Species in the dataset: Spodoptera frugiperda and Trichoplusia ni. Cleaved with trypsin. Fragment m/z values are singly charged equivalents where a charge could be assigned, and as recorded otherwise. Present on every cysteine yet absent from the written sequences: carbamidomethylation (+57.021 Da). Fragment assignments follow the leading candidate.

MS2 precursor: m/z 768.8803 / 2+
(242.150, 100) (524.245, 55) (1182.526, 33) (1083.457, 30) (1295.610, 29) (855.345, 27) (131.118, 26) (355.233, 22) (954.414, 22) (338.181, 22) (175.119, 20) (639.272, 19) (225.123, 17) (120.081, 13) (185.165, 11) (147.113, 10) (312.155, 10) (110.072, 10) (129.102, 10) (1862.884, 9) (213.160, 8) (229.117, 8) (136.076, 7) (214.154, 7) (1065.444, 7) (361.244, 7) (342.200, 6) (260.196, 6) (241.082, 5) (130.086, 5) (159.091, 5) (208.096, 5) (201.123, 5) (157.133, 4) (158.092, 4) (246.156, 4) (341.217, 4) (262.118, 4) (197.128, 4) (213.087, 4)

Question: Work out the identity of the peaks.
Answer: Y immonium (136.076), y1-NH3 (158.092), y1 (175.119), int. IV-CO (185.165), int. VE-CO (201.123), int. IV (213.160), a2 (214.154), b2-NH3 (225.123), int. VE (229.117), b2 (242.150), y2 (338.181), int. QIV (341.217), int. IVE (342.200), b3 (355.233), y4 (524.245), y5 (639.272), y7 (855.345), y8 (954.414), y9-H2O (1065.444), y9 (1083.457), y10 (1182.526), y11 (1295.610)

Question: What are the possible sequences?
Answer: LQIVEVSEN(deam)GEYR (very high, 99%)

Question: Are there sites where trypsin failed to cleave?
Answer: Zero missed sites.

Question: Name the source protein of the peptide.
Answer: Regulator of G-protein signaling loco isoform X2 (LOC118277919, A0A9R0E099, Spodoptera frugiperda), residues 1102 to 1114; the same sequence is also encoded elsewhere (other genes: 1).

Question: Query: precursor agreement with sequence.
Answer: We calculate m/z 768.8807, so the error is -0.5 ppm.